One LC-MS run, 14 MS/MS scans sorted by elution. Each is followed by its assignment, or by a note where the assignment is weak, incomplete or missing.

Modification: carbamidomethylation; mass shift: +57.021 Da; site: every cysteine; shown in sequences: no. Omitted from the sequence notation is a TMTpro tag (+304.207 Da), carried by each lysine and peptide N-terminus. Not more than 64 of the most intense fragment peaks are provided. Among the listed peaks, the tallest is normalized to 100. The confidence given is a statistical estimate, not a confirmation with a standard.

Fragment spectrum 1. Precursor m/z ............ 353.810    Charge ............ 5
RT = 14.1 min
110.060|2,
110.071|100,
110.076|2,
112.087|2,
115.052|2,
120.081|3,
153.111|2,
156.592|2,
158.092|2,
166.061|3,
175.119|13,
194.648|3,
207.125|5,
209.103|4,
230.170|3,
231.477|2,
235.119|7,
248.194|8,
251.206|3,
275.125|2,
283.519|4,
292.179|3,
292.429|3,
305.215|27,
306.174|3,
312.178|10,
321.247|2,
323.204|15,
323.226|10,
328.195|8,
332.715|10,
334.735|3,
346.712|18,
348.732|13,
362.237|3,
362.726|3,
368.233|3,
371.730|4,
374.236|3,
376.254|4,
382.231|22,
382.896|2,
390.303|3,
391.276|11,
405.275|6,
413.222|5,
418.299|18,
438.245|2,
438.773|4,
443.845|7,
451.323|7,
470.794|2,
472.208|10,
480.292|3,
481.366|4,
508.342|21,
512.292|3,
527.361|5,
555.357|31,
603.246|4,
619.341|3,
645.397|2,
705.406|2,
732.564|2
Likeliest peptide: LHHALM(ox)PHGK
Reliability: 0.99
Modified residues: oxidation on M6 | Share of listed intensity explained: 60%
Labelled peaks:
110.071,immonium H
207.125,int(PH-CO)
209.103,int(HA)
231.477,b3+++
235.119,int(PH)
275.125,int(HH)
305.215,whole tag
323.204,y3++
346.712,b3++
371.730,y4++
382.231,b4++
390.303,a1
418.299,b1
438.773,b5++
451.323,y1
508.342,y2
512.292,b6++
527.361,a2
555.357,b2
645.397,y3

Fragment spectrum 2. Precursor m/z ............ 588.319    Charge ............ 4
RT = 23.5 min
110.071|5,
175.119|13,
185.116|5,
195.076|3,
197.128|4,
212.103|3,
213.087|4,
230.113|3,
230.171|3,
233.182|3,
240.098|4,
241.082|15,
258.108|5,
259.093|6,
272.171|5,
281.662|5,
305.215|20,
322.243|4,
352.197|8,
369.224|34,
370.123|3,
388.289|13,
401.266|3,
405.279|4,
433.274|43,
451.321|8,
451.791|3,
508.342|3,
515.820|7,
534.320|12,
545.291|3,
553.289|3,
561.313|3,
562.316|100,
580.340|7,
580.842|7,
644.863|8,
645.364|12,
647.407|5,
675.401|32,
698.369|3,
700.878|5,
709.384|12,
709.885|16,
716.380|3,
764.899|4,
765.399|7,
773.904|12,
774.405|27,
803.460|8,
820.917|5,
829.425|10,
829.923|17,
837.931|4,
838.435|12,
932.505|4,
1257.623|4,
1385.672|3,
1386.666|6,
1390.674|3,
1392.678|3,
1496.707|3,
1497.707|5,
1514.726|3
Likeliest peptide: QELQEEEEQTKPPR picked at isotope +1
Reliability: 0.99
Modified residues: only the fixed ones | Share of listed intensity explained: 83%
Labelled peaks:
175.119,y1
185.116,y3++
212.103,int(QT-H2O)
230.113,int(QT)
240.098,int(QE-H2O)
241.082,int(EE-H2O)
258.108,int(QE)
259.093,int(EE)
272.171,y2
305.215,whole tag
352.197,y3-NH3
369.224,y3
401.266,y4++
405.279,a1
433.274,b1
451.791,y5++
515.820,y6++
534.320,a2
545.291,b2-NH3
562.316,b2
580.340,y7++
580.842,y7++ isotope
644.863,y8++
645.364,y8++ isotope
647.407,a3
675.401,b3
700.878,y9-NH3++
709.384,y9++
709.885,y9++ isotope
764.899,y10-H2O++
765.399,y10-NH3++
773.904,y10++
774.405,y10++ isotope
803.460,b4
829.425,y11-NH3++
829.923,y11-NH3++ isotope
837.931,y11++
838.435,y11++ isotope
932.505,b5

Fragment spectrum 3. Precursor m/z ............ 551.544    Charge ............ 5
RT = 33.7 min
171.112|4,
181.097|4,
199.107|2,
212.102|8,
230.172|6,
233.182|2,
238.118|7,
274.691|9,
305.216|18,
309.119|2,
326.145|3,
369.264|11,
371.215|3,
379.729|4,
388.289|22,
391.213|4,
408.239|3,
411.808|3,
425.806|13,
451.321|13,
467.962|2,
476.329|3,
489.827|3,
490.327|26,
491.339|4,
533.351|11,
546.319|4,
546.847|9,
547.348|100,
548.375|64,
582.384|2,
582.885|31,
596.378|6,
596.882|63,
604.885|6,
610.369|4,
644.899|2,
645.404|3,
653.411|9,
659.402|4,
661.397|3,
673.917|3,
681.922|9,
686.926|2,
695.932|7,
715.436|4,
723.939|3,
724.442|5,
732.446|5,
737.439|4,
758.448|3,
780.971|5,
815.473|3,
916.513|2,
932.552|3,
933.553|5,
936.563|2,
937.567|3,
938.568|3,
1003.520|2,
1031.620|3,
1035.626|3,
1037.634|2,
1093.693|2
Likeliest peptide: KIENVPTGPNNKPK picked at isotope +1
Reliability: 0.99
Modified residues: only the fixed ones | Share of listed intensity explained: 70%
Labelled peaks:
171.112,int(PT-CO)
181.097,int(PT-H2O)
199.107,int(PT)
212.102,int(PN)
274.691,y2++
305.216,whole tag
326.145,int(PNN)
369.264,b1++
425.806,b2++
451.321,y1
490.327,b3++
547.348,b4++
548.375,y2
596.882,b5++
604.885,y5++
644.899,y6-NH3++
645.404,b6++
653.411,y6++
661.397,int(NNK)
681.922,y7++
686.926,b7-H2O++
695.932,b7++
715.436,b8-H2O++
723.939,y8-NH3++
724.442,b8++
732.446,y8++
758.448,int(PNNK)
780.971,y9++
1093.693,b4

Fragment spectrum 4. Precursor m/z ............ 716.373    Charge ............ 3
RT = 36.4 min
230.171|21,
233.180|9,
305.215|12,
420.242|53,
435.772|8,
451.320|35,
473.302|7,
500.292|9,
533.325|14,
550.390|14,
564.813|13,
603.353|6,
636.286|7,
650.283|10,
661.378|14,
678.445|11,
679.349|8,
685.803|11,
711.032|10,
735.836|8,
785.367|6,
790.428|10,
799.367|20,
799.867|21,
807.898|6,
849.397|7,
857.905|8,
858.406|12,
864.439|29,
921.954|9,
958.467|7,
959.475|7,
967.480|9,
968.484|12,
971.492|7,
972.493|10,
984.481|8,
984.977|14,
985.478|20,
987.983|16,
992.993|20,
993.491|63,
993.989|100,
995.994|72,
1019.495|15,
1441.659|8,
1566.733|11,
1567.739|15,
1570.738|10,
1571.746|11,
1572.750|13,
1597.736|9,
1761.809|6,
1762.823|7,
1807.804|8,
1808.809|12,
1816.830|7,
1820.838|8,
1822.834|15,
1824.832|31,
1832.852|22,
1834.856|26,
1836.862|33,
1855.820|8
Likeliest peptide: DIQENDEEAVQVK with a sodium ion in place of a proton (+21.982 Da); the site is not settled
Reliability: 0.90
Labelled peaks:
305.215,whole tag
420.242,b1
451.320,y1
500.292,y6++
533.325,b2
550.390,y2
564.813,y7++
661.378,b3
678.445,y3
679.349,y9++
790.428,b4
807.898,y11++
864.439,y12++
1019.495,b6
1597.736,b11

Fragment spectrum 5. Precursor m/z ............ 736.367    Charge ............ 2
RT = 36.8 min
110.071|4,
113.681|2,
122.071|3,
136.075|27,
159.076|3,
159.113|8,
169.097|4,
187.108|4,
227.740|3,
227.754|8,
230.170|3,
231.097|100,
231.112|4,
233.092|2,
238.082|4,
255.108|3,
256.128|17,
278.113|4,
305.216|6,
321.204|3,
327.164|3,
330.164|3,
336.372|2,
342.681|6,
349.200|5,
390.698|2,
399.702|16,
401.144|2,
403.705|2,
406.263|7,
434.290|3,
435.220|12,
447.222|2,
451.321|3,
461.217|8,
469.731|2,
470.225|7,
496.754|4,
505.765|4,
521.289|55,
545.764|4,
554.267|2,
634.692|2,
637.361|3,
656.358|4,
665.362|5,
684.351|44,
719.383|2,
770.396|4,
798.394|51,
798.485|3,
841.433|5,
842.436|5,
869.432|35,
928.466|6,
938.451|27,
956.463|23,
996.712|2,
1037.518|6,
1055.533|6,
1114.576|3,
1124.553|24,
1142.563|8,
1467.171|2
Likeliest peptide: TDYNASVSVPD
Reliability: 0.99
Modified residues: only the fixed ones | Share of listed intensity explained: 74%
Labelled peaks:
136.075,immonium Y
159.076,int(AS)
159.113,int(SV-CO)
169.097,int(SV-H2O)
187.108,int(SV)
231.097,y2
278.113,int(YN)
305.216,whole tag
330.164,y3
406.263,b1
521.289,b2
656.358,a3
684.351,b3
770.396,a4
798.394,b4
841.433,a5
842.436,a5 isotope
869.432,b5
928.466,a6
938.451,b6-H2O
956.463,b6
1037.518,b7-H2O
1055.533,b7
1114.576,a8
1124.553,b8-H2O
1142.563,b8

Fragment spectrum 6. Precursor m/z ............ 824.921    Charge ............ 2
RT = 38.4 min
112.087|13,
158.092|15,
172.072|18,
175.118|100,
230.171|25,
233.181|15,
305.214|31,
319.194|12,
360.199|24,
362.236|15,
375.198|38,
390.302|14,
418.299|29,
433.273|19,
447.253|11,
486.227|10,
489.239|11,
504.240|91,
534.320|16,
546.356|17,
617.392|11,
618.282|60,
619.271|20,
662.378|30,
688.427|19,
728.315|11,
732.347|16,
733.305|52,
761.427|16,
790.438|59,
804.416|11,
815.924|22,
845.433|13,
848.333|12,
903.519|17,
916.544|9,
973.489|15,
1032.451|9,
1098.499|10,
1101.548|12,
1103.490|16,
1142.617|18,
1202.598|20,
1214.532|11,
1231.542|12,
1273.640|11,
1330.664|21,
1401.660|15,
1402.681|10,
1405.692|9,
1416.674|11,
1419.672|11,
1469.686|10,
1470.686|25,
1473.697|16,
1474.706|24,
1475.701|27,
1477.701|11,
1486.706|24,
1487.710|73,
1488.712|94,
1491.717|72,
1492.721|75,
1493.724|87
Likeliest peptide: LQAALDDEEAGGR
Reliability: 0.90
Modified residues: only the fixed ones | Share of listed intensity explained: 33%
Labelled peaks:
112.087,immonium R-NH3
158.092,y1-NH3
175.118,y1
305.214,whole tag
360.199,y4
390.302,a1
418.299,b1
489.239,y5
546.356,b2
617.392,b3
618.282,y6
688.427,b4
733.305,y7
815.924,parent-H2O++
848.333,y8
916.544,b6
1032.451,y10
1103.490,y11
1214.532,y12-NH3
1231.542,y12
1474.706,b12
1475.701,b12 isotope

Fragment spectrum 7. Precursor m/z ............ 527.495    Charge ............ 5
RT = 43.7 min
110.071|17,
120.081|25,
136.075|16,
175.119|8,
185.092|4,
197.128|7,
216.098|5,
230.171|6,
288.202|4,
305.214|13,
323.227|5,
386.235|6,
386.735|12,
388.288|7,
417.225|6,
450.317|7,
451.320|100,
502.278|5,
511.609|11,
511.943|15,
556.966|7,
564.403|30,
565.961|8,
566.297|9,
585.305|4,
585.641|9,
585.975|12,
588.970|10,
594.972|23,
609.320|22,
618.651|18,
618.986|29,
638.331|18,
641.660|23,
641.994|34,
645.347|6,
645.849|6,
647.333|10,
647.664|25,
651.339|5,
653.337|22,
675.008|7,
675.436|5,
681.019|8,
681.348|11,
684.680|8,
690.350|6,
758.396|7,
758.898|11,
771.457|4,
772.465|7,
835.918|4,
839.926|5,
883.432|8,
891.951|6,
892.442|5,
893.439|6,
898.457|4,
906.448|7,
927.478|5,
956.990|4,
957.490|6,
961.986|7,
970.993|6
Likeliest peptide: NREELGFRPEYSASQLK picked at isotope +1
Reliability: 0.99
Modified residues: only the fixed ones | Share of listed intensity explained: 54%
Labelled peaks:
120.081,immonium F
136.075,immonium Y
216.098,int(SQ)
305.214,whole tag
417.225,b4++
451.320,y1
502.278,b6++
511.609,b10+++
511.943,b10+++ isotope
564.403,y2
565.961,b11+++
566.297,b11+++ isotope
594.972,b12+++
618.651,b13+++
618.986,b13+++ isotope
645.347,b8-NH3++
645.849,b8-NH3++ isotope
647.664,b14+++
675.436,y3-NH3
690.350,b15+++
758.396,b10-NH3++
758.898,b10-NH3++ isotope
839.926,b11-NH3++
891.951,b12++
927.478,b13++
961.986,b14-H2O++
970.993,b14++

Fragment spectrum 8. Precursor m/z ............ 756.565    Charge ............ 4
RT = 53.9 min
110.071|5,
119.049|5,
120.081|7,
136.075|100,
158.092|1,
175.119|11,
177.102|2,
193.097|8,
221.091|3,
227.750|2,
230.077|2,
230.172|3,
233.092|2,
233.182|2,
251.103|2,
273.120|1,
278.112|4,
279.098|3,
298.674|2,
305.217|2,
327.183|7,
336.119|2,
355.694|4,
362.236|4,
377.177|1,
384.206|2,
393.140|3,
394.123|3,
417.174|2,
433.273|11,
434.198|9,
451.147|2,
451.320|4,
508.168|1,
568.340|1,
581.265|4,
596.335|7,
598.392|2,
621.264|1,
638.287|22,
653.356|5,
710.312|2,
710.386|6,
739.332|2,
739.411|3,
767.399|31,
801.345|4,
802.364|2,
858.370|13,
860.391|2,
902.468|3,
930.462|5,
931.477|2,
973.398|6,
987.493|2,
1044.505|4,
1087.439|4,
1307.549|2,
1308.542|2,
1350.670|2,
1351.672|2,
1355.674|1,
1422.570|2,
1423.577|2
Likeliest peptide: GAYGGGYGGYDDYN(deam)GYNDGYGFGSDR picked at isotope +1
Reliability: 0.90
Modified residues: deamidation on N14 | Share of listed intensity explained: 81%
Labelled peaks:
120.081,immonium F
136.075,immonium Y
158.092,y1-NH3
175.119,y1
193.097,int(YG-CO)
221.091,int(YG)
230.077,int(ND)
251.103,int(YD-CO)
273.120,y2-NH3
278.112,int(YN)
279.098,int(YD)
336.119,int(GYD)
362.236,b1
377.177,y3
393.140,int(YND)
394.123,int(YDD)
417.174,y4-NH3
433.273,b2
434.198,y4
451.147,int(GYDD)
568.340,a3
581.265,y5
596.335,b3
621.264,y6-NH3
638.287,y6
653.356,b4
710.386,b5
767.399,b6
801.345,y7
858.370,y8
902.468,a7
930.462,b7
973.398,y9
987.493,b8
1044.505,b9
1087.439,y10

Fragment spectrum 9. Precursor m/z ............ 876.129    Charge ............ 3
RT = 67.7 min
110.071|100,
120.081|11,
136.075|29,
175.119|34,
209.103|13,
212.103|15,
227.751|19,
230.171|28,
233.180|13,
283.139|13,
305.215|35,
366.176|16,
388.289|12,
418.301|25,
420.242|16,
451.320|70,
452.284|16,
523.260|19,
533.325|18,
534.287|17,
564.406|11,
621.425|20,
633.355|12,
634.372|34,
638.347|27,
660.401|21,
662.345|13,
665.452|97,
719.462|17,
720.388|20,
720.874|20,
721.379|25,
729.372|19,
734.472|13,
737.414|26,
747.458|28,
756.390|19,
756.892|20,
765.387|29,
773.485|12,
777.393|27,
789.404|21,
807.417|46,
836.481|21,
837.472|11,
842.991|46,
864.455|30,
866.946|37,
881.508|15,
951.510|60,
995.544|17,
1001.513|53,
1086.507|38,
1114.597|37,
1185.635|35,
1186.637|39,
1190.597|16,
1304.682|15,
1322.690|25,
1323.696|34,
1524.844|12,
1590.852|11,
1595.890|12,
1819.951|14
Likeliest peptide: DNVSSPGGATIHALHVLESGGFR picked at isotope +1
Reliability: 0.99
Modified residues: only the fixed ones | Share of listed intensity explained: 46%
Labelled peaks:
110.071,immonium H
120.081,immonium F
175.119,y1
212.103,int(PGG)
283.139,int(PGGA)
305.215,whole tag
420.242,b1
523.260,y5
534.287,b2
633.355,b3
720.388,b4
720.874,b12++
721.379,b12++ isotope
756.390,b13++
756.892,b13++ isotope
765.387,y7
789.404,b5-H2O
807.417,b5
864.455,y8
1001.513,y9
1114.597,y10
1185.635,y11
1186.637,y11 isotope
1190.597,b10
1304.682,y12-H2O
1322.690,y12
1323.696,y12 isotope
1590.852,y15-NH3

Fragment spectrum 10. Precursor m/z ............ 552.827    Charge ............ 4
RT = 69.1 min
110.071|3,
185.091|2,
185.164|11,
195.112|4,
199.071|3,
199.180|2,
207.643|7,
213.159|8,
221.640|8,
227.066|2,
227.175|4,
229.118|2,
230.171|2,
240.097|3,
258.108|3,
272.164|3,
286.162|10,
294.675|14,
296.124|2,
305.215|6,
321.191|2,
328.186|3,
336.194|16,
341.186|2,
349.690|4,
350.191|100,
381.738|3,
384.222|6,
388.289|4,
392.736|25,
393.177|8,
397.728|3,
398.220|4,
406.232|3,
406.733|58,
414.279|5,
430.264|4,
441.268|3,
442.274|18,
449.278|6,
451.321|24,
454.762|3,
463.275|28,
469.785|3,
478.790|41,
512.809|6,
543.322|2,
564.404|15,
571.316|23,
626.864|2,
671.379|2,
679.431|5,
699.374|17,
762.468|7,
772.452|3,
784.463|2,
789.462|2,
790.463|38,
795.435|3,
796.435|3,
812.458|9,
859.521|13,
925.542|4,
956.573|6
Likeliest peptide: HEQILVLDPPT(-h2o)DLK
Reliability: 0.90
Modified residues: dehydration on T11 | Share of listed intensity explained: 78%
Labelled peaks:
110.071,immonium H
185.164,int(LV-CO)
195.112,int(PP)
199.071,int(T(-h2o)D)
199.180,int(IL-CO)
213.159,int(LV)
221.640,b1++
227.175,int(IL)
229.118,int(LD)
240.097,int(EQ-H2O)
258.108,int(EQ)
286.162,b2++
296.124,int(PT(-h2o)D)
305.215,whole tag
328.186,int(VLD)
341.186,b3-H2O++
350.191,b3++
381.738,y4++
393.177,int(DPPT(-h2o))
397.728,b4-H2O++
398.220,b4-NH3++
406.733,b4++
414.279,a1
430.264,y5++
441.268,int(LVLD)
442.274,b1
451.321,y1
454.762,b5-NH3++
463.275,b5++
469.785,y6-H2O++
478.790,y6++
512.809,b6++
543.322,a2
564.404,y2
571.316,b2
626.864,b8++
671.379,a3
679.431,y3
699.374,b3
762.468,y4
784.463,a4
795.435,b4-NH3
812.458,b4
859.521,y5
925.542,b5
956.573,y6

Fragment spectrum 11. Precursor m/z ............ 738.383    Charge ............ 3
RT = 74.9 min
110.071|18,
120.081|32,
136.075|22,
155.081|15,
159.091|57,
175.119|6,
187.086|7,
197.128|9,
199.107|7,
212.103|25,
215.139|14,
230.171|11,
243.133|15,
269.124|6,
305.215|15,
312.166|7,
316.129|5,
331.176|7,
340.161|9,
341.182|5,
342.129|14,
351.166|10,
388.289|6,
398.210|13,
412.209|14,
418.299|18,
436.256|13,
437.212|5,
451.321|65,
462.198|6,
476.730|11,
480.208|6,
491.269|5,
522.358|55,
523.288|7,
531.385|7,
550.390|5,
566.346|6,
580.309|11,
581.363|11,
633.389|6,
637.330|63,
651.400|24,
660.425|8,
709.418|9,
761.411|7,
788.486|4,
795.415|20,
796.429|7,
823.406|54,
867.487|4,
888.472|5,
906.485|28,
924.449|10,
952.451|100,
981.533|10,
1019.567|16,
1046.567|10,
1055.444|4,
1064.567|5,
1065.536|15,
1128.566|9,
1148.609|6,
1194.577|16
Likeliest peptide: MSGGWELELN(-nh3)GTEAK
Reliability: 0.70
Labelled peaks:
159.091,immonium W
215.139,int(EL-CO)
243.133,int(EL)
305.215,whole tag
316.129,int(WE)
436.256,b1
451.321,y1
522.358,y2
523.288,b2
580.309,b3
633.389,y3-H2O
637.330,b4
651.400,y3
795.415,a5
823.406,b5
888.472,y6-H2O
906.485,y6
952.451,b6
1019.567,y7
1065.536,b7
1148.609,y8
1194.577,b8

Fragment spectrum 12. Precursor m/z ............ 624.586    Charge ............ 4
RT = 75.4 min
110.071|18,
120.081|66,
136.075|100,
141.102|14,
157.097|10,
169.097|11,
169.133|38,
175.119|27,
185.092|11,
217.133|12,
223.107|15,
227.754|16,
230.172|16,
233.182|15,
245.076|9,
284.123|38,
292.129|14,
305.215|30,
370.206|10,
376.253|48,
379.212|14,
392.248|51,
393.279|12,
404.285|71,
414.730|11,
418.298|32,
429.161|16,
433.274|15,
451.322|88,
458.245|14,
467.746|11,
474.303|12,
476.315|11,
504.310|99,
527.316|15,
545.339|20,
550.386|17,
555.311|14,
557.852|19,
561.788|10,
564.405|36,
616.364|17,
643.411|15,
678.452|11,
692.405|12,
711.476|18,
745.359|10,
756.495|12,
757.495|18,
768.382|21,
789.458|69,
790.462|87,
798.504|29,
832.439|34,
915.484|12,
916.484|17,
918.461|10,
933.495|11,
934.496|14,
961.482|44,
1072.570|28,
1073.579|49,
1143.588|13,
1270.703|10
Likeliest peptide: AQPSSASYQPVPADPFAIVSR picked at isotope +3
Reliability: 0.90
Modified residues: only the fixed ones | Share of listed intensity explained: 45%
Labelled peaks:
120.081,immonium F
136.075,immonium Y
175.119,y1
284.123,int(PAD)
305.215,whole tag
376.253,b1
474.303,y4
476.315,a2
504.310,b2
545.339,y5
692.405,y6
789.458,y7
790.462,y7 isotope
915.484,b7-H2O
916.484,b7-H2O isotope
933.495,b7
934.496,b7 isotope
1072.570,y10
1073.579,y10 isotope

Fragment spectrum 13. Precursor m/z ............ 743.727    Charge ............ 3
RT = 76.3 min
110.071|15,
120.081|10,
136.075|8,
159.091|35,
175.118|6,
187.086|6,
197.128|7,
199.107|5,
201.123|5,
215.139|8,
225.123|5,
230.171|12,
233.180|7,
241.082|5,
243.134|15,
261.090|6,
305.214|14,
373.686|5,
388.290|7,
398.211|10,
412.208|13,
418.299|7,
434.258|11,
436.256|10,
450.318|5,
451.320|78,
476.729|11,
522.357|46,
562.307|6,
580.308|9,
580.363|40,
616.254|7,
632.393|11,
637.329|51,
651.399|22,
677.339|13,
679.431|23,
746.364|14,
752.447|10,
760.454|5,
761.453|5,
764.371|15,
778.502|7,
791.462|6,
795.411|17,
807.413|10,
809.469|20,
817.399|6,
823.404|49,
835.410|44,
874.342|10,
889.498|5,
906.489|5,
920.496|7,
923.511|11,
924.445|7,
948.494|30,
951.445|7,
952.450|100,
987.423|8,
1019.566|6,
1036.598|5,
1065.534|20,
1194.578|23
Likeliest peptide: DLVQEEEQLMEEK picked at isotope +1
Reliability: 0.50
Labelled peaks:
305.214,whole tag
451.320,y1
580.363,y2
632.393,b3
760.454,b4
761.453,b4 isotope
889.498,b5

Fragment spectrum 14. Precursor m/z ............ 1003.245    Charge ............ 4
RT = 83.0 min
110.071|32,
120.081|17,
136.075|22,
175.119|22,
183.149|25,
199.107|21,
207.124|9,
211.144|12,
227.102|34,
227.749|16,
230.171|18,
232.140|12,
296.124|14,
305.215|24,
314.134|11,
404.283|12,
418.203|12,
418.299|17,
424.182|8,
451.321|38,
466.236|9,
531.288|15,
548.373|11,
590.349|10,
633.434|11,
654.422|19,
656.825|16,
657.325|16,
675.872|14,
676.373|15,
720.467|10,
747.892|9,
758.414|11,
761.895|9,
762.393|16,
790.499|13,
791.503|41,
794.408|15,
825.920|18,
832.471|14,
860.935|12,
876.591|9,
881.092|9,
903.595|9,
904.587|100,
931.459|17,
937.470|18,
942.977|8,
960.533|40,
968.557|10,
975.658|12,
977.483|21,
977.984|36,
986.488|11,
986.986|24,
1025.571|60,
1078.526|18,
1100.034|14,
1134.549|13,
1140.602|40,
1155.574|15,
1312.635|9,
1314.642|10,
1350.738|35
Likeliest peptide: MTEQHFPHPIQSFSPESM(ox)PEPLN(deam)GPINILGEGR picked at isotope +2
Reliability: 0.90
Modified residues: oxidation on M18 and deamidation on N23 | Share of listed intensity explained: 58%
Labelled peaks:
110.071,immonium H
120.081,immonium F
175.119,y1
183.149,int(PI-CO)
199.107,int(PE-CO)
211.144,int(PI)
227.102,int(PE)
232.140,y2
296.124,int(SPE-H2O)
305.215,whole tag
314.134,int(SPE)
418.203,y4
466.236,b5++
531.288,y5
656.825,b8++
657.325,b8++ isotope
675.872,y13++
676.373,y13++ isotope
758.414,y7
761.895,b10++
762.393,b10++ isotope
794.408,b4
825.920,b11++
860.935,b12-NH3++
931.459,b5
942.977,b13++
968.557,y9
977.483,y27+++
977.984,b14-NH3++
986.488,b14++
986.986,b14++ isotope
1025.571,y10
1078.526,b6
1134.549,b17-NH3++
1140.602,y11
1312.635,b8
1350.738,y13

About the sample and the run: Material from Homo sapiens was analysed. Recorded for this sample: material: cells. The digesting enzyme was trypsin. Acquired with HCD fragmentation.